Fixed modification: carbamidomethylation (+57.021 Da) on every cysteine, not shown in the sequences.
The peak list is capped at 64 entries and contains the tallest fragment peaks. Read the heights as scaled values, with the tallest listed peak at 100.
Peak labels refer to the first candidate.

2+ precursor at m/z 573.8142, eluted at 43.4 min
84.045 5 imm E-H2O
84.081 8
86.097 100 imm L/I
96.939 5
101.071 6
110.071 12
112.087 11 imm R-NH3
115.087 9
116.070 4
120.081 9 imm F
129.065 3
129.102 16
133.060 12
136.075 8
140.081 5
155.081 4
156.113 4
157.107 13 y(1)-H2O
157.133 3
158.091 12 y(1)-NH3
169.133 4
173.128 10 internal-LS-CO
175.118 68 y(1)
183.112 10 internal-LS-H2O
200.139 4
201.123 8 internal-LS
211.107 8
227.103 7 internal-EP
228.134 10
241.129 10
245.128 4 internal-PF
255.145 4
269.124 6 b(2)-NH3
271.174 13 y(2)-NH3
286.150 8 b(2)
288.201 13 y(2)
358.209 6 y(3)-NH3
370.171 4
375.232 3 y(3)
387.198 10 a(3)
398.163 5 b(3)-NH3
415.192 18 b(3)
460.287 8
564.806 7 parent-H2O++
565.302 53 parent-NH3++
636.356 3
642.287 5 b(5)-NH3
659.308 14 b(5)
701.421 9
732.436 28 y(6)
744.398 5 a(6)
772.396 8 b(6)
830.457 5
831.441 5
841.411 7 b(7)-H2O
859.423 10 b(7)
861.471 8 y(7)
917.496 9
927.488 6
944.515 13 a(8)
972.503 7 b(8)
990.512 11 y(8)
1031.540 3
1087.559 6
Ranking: {"REEPFLSLR": 0.99}
Modifications: none
Molecular formula: C51H83N15O15
Mass error: -4.8 ppm
Explained intensity: 72%
Bond coverage: 7 of 8
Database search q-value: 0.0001
Protein match: YokE-like PH domain-containing protein (NITMOv2_0928, A0A0K2G9U2)
Residues: 116-124
Protein's organism: Nitrospira moscoviensis
Neutral mass: 1145.614 Da
Order not shown by the fragments: P4-F5

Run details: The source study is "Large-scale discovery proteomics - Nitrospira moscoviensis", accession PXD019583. Sample origin: Nitrospira moscoviensis. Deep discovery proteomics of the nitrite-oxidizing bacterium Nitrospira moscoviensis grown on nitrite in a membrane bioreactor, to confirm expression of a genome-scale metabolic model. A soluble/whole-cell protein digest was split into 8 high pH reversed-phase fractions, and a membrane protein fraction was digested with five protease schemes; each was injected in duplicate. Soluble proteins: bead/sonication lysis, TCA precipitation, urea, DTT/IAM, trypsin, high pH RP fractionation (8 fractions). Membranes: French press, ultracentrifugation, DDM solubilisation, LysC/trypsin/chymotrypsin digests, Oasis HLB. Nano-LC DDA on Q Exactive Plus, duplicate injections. Sample conditions: run type: fraction series; strain: M-1; genome: NZ_CP011801.1; material: cells; medium: NOB mineral salts medium with nitrite; setting: membrane bioreactor, steady state; extract: soluble protein fraction, high pH reversed-phase fractionated; fraction: high pH fraction 4. The proteins had been digested by trypsin.